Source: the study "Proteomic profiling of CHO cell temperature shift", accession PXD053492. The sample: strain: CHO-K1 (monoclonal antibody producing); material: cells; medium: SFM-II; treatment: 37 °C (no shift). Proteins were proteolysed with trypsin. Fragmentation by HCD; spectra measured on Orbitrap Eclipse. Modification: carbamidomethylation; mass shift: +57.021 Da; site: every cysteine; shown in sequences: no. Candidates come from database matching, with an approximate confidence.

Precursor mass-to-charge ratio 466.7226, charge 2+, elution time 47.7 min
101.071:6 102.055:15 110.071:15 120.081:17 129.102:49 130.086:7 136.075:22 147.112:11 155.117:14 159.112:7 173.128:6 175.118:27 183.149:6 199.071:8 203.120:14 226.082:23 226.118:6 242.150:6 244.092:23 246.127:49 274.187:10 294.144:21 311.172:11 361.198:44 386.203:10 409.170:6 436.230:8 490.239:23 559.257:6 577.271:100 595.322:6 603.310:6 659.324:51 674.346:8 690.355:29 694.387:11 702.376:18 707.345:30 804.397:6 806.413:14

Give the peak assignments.
175.12 y1 +R, 361.20 y2 +W, 659.32 y5 +PNS, 246.13 a2

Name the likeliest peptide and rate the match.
{"CIPNSWR": "probable, 85%"}

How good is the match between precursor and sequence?
We calculate m/z 466.7240, so the error is -3.0 ppm.